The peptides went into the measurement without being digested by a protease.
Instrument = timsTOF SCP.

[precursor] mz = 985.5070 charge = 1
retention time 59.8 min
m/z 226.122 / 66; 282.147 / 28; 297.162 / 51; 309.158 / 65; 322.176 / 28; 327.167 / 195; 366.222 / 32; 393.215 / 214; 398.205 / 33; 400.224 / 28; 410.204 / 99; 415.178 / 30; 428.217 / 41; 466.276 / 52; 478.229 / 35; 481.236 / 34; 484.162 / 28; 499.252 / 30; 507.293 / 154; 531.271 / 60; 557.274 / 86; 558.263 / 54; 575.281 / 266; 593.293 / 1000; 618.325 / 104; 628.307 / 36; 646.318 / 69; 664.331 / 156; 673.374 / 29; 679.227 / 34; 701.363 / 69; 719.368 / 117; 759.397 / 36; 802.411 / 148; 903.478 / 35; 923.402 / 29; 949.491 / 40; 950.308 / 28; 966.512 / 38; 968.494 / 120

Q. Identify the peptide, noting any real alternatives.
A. [Gln->pyro-Glu]-QPIAPQTTF
Confidence: 99%

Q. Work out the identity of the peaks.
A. 226.122: PQ internal, 309.158: PQT-18 internal, 322.176: b3, 327.167: PQT internal, 393.215: b4, 398.205: APQT internal, 428.217: PQTT internal, 478.229: y4-18, 507.293: PIAPQ internal, 575.281: y5-18, 593.293: y5, 618.325: b6, 646.318: y6-18, 664.331: y6, 701.363: b7-18, 719.368: b7, 759.397: y7-18, 802.411: b8-18

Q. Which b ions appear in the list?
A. b3, b4, b6 and b7.

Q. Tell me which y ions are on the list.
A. y5 and y6.

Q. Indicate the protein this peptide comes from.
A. Cell division cycle and apoptosis regulator protein 1 (CCAR1, Q8IX12), residues 228 to 236.

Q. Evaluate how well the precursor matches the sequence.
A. The calculated m/z equals 985.4989; accordingly, the error equals +8.2 ppm.